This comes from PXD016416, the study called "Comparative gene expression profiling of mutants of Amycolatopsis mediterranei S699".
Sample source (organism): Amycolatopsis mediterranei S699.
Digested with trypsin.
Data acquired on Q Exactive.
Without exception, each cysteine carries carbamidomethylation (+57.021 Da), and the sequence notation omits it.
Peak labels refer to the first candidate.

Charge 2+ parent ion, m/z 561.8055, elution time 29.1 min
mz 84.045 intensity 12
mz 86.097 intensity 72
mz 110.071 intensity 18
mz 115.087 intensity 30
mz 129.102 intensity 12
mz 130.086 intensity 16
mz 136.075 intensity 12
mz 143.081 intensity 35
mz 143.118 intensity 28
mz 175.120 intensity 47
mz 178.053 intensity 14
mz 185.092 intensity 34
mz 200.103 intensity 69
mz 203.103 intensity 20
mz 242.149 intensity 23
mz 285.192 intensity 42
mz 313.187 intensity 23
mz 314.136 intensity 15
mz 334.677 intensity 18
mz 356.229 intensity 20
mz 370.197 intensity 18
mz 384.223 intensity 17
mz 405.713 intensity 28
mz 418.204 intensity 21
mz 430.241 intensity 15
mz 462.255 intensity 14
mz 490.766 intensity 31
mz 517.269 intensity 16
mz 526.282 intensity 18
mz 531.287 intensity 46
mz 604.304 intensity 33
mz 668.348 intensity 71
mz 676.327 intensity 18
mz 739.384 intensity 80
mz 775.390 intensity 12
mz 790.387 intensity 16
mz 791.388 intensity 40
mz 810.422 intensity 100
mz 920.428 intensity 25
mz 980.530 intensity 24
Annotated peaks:
  84.045 immonium Q-NH3
  86.097 immonium L/I
  110.071 immonium H
  115.087 a2
  143.081 b2
  175.120 y1
  200.103 b3
  242.149 internal-LQ
  285.192 a4
  313.187 b4
  334.677 y5²⁺
  356.229 a5
  370.197 y6²⁺
  384.223 b5
  405.713 y7²⁺
  418.204 y3
  462.255 y8²⁺
  490.766 y9²⁺
  526.282 y10²⁺
  531.287 y4
  668.348 y5
  739.384 y6
  810.422 y7
  980.530 y9
Sequence: AAGLAAHLQDR, probability 99%
Molecular formula: C47H79N17O15; Monoisotopic mass: 1121.5942 Da; Mass error: +2.0 ppm; Backbone bonds with an ion: 9 of 10; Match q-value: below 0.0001; Source protein: Peptidase S10, serine carboxypeptidase (RAM_42055, A0A9R0P5T1); Position in protein: 204-214; Taxon: Amycolatopsis mediterranei; Order taken from the database: Q9-D10
Apparently also in the isolation window: TTEWSSPTGR, 2+, precursor 561.26. Ions: b2 203.103, y4 430.241, y5 517.269, y6 604.304, y7 790.387